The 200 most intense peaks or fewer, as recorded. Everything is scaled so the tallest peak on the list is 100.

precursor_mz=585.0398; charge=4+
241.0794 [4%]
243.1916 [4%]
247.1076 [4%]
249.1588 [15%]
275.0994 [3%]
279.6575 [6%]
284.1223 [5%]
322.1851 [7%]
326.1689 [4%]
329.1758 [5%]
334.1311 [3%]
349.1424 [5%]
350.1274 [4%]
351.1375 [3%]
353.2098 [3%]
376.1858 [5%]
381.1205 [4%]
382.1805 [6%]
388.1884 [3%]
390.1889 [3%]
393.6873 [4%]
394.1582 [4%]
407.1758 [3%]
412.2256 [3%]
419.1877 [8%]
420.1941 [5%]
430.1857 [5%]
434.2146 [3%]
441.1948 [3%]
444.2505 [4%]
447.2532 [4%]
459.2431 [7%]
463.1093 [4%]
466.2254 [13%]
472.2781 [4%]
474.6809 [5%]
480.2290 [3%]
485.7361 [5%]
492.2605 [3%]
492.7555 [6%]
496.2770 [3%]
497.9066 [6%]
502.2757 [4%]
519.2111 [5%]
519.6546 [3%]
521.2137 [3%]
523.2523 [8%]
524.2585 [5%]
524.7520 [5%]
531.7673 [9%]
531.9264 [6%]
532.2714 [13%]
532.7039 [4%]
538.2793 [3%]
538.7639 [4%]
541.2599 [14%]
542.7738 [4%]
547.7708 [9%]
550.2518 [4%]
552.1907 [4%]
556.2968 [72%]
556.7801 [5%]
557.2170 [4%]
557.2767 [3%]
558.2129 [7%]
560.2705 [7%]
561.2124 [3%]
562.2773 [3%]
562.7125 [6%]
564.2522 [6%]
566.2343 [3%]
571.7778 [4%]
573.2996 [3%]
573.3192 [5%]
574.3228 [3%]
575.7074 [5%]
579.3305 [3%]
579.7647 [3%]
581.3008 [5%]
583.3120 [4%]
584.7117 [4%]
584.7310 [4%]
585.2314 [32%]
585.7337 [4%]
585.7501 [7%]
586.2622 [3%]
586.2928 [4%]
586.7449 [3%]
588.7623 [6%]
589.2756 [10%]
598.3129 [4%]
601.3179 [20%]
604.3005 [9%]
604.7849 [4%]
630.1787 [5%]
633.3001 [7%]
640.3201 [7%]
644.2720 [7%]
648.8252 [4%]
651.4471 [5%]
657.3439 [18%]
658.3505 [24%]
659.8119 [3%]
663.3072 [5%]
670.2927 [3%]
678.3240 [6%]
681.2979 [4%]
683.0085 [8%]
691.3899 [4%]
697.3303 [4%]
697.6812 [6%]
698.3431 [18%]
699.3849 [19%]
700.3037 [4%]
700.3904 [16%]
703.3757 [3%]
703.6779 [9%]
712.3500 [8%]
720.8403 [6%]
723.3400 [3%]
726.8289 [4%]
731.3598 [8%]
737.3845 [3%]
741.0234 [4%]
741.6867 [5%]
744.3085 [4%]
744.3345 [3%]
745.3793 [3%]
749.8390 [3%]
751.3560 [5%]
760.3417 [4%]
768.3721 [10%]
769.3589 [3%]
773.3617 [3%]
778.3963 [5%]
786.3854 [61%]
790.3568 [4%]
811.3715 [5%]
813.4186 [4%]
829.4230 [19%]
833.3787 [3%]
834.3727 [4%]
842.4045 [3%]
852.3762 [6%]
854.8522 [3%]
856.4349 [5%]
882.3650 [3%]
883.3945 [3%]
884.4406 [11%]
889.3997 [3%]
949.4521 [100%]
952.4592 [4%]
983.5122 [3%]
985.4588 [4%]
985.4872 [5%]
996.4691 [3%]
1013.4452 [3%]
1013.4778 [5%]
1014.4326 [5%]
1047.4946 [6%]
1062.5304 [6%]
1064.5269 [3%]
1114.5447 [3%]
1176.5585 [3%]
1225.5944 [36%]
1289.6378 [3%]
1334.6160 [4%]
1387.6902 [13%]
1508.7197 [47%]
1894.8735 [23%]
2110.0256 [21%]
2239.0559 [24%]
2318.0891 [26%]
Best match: VETIKEEPGEYIYETPHFR
Probability correct: 99%
Modifications: none | Bond coverage: 13 of 18 | Protein: SLA1 homology domain-containing protein (Amuc_1423, B2UKX2) | Position in protein: 115-133 | Taxon: Akkermansia muciniphila | Precursor neutral mass: 2336.130 Da | Order not fixed by the main ion series: T3-I4, K5-E7, P8-G9, F18-R19
Fragment annotation:
  949.4521 y7
  556.2968 y4
  786.3854 y6
  1508.7197 y12
  1225.5944 y9
  1894.8735 y15
  829.4230 b7
  657.3439 y5
  466.2254 y7-H2O(2+)
  768.3721 y6-H2O
  604.3005 y9-H2O(2+)
  547.7708 b10-H2O(2+)
  531.7673 y8(2+)
  703.6779 y17(3+)
  523.2523 y8-NH3(2+)
  560.2705 y18(4+)
  459.2431 y3
  322.1851 y2
  640.3201 y5-NH3
  1062.5304 y8
  556.7801 b10(2+)
  329.1758 y5(2+)
  284.1223 internal EPG
  394.1582 internal YET
  604.7849 y9-NH3(2+)
  697.3303 y11-H2O(2+)
  472.2781 internal ETIK
  557.2767 b10(2+)+i
  769.3589 y6-NH3
  983.5122 b9
  492.2605 b9(2+)

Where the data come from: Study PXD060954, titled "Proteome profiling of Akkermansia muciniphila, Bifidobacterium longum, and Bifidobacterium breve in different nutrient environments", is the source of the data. Biological source: Akkermansia muciniphila ATCC BAA-835. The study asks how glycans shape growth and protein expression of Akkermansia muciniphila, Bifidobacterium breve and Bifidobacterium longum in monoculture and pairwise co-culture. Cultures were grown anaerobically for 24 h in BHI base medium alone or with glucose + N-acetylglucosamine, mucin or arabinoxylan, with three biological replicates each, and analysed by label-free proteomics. Experimental condition: strain: ATCC BAA-835; treatment: monoculture; medium: BHI base medium; material: cell pellet; time: 24 h. enzyme=trypsin. Source instrument: timsTOF Pro.